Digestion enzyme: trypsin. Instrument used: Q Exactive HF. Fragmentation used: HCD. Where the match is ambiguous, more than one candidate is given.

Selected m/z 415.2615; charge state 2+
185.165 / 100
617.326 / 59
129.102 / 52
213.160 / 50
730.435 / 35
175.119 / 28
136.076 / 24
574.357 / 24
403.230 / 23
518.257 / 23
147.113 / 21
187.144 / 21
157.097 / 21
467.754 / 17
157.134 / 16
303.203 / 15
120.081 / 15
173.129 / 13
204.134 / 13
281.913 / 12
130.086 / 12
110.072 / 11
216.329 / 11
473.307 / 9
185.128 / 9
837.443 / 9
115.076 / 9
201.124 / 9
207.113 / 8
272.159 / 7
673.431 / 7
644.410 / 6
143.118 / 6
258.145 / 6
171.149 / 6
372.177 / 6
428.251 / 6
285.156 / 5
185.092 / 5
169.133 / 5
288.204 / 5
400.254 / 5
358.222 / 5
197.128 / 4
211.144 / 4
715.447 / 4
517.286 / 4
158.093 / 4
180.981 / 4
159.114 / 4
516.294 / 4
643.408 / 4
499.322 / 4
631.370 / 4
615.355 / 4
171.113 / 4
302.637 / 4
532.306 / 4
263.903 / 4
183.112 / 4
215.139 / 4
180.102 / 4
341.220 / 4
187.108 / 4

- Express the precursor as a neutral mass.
  Multiplying (m/z − 1.00728) by 2 gives a neutral mass of 828.508 Da.

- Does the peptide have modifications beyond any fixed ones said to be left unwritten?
  Negative.

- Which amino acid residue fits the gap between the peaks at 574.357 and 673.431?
  The gap amounts to 99.074; the matching residue is valine (V) at residue mass 99.068.

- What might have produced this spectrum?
  VGVTGIVGK (confidence 0.99)

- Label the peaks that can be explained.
  y1 at 147.113, y2 at 204.134, y3 at 303.203, y5 at 473.307, y6 at 574.357, y7 at 673.431, b2 at 157.097, y1-NH3 at 130.086, y2-NH3 at 187.108, a2 at 129.102, int(GVT) at 258.145, int(TGI) at 272.159

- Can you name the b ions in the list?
  b2.

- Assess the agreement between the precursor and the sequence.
  Calculated m/z: 415.2607; error: +1.9 ppm.

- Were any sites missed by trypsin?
  Missed cleavages: none.